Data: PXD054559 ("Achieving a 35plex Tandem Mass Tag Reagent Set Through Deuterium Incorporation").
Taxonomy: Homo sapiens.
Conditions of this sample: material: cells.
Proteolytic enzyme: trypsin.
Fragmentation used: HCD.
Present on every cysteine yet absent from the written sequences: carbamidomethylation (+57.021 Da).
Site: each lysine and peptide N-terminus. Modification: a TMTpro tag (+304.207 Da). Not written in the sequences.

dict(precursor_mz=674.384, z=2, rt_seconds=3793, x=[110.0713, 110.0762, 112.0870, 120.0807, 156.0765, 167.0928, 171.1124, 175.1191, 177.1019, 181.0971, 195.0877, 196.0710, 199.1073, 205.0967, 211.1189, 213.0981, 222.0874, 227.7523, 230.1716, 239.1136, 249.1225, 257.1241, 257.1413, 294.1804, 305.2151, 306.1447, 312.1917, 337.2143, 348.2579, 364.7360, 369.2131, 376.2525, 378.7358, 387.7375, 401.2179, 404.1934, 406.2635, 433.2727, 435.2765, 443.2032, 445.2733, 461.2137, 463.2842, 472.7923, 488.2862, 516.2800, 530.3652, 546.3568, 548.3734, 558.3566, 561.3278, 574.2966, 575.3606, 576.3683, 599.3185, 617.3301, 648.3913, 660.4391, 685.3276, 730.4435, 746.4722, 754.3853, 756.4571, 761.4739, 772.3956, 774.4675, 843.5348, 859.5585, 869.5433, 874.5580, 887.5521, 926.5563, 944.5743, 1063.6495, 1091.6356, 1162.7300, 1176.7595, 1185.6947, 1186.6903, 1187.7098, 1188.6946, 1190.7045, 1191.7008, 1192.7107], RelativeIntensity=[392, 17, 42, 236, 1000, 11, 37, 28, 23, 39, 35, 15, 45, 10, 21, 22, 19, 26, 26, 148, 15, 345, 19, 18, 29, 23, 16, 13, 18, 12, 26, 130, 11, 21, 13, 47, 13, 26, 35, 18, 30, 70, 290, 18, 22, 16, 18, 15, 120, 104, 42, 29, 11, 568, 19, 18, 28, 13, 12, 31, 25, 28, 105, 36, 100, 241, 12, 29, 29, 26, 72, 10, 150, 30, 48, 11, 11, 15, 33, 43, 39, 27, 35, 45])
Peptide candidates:
- ASLPTLGFTH (confident)
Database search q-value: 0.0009
Taxon: Homo sapiens
Observed mass: 1346.753 Da
Termini: one end was not made by the enzyme
Ion assignments:
156.0765: y1+ +H
257.1241: y2+ +T
404.1934: y3+ +F
461.2137: y4+ +G
574.2966: y5+ +L
772.3956: y7+ +PT
376.2525: b1+ +A
463.2842: b2+ +S
576.3683: b3+ +L
774.4675: b5+ +PT
887.5521: b6+ +L
944.5743: b7+ +G
1091.6356: b8+ +F
239.1136: y2-H2O+
443.2032: y4-H2O+
754.3853: y7-H2O+
445.2733: b2-H2O+
558.3566: b3-H2O+
756.4571: b5-H2O+
869.5433: b6-H2O+
926.5563: b7-H2O+
348.2579: a1+
548.3734: a3+
746.4722: a5+
859.5585: a6+
1063.6495: a8+
171.1124: int(LG)
177.1019: int(GF-CO)
181.0971: int(PT-H2O)
199.1073: int(PT)
205.0967: int(GF)
249.1225: int(FT)
294.1804: int(LPT-H2O)
306.1447: int(GFT)
312.1917: int(LPT)
369.2131: int(PTLG)
516.2800: int(PTLGF)
617.3301: int(PTLGFT)
110.0713: Imm-H
120.0807: Imm-F
305.2151: cleaved tag